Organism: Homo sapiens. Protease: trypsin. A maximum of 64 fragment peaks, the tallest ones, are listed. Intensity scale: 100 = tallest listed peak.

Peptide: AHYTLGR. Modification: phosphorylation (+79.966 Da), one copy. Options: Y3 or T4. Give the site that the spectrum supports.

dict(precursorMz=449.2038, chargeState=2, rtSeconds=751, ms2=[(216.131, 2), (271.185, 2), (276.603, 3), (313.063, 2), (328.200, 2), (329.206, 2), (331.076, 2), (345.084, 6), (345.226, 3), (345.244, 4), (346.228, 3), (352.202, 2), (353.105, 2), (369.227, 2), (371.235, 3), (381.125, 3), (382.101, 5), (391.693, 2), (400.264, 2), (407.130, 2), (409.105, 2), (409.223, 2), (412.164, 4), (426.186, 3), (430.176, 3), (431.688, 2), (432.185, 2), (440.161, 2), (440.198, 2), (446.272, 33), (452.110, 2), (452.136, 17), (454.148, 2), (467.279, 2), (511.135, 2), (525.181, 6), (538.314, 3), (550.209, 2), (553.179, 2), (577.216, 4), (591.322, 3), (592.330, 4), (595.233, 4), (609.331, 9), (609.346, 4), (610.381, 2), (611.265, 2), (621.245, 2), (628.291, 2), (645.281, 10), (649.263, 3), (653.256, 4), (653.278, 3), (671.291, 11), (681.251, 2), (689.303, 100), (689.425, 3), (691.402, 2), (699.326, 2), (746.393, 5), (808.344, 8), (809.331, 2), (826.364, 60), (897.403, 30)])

The modification is located at Y3, i.e. AHY(ph)TLGR. Modification at Y3 explains y4 at 446.272 and b3 at 452.136; modification at T4 does not.

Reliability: 0.95
Fragment annotation: [(328.20, "y3-NH3"), (345.08, "int. Y(ph)T"), (345.23, "y3"), (440.20, "p-H2O++"), (446.27, "y4"), (452.14, "b3"), (553.18, "b4"), (595.23, "int. HY(ph)TL"), (671.29, "y5-H2O"), (689.30, "y5"), (808.34, "y6-H2O"), (809.33, "y6-NH3"), (826.36, "y6"), (897.40, "p")]